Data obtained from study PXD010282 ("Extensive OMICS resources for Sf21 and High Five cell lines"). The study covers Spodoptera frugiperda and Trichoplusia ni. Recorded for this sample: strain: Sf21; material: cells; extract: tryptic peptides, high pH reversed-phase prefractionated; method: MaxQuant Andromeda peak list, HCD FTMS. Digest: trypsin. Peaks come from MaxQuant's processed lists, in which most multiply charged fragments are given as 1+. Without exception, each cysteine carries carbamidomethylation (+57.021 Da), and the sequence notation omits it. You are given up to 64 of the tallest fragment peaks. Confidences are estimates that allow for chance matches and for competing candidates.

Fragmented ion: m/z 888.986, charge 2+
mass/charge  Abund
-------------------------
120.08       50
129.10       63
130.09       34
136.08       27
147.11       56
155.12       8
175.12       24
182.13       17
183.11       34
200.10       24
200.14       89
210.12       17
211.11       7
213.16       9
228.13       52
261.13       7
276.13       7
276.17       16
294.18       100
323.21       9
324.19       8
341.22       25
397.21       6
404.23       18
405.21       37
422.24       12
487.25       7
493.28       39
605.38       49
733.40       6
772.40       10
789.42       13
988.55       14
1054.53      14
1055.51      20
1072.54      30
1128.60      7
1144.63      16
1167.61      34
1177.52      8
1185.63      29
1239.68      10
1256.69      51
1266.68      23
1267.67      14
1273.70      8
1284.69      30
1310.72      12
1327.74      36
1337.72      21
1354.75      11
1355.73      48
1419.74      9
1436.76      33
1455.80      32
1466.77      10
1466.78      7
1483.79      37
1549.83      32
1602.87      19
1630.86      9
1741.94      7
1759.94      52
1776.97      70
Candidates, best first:
- QVLYERPGELVAQFK, confident, 99%
Modified residues: none
Chemical formula: C82H129N21O23
Monoisotopic mass: 1775.9570 Da
Cleavages seen: 10 of 14
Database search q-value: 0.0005
Neutral mass: 1775.957 Da
What each peak is:
120.08: Imm-F
129.10: y_1-H2O
130.09: y_1-NH3
136.08: Imm-Y
147.11: y_1
200.10: AQ internal
200.14: a_2
210.12: b_2-H2O
211.11: b_2-NH3
213.16: VL internal
228.13: b_2
276.13: QF internal
276.17: y_2-H2O
294.18: y_2
323.21: b_3-H2O
324.19: b_3-NH3
341.22: b_3
397.21: PGEL internal
404.23: y_3-H2O
405.21: y_3-NH3
422.24: y_3
487.25: b_4-NH3
493.28: y_4
733.40: b_13-H2O++
772.40: b_6-NH3
789.42: b_6
988.55: y_9
1054.53: b_9-H2O
1055.51: b_9-NH3
1072.54: b_9
1167.61: b_10-H2O
1185.63: b_10
1266.68: b_11-H2O
1267.67: b_11-NH3
1273.70: y_11
1284.69: b_11
1327.74: a_12
1337.72: b_12-H2O
1355.73: b_12
1419.74: y_12-NH3
1436.76: y_12
1455.80: a_13
1466.77: b_13-NH3
1483.79: b_13
1549.83: y_13
1602.87: a_14
1630.86: b_14
1776.97: precursor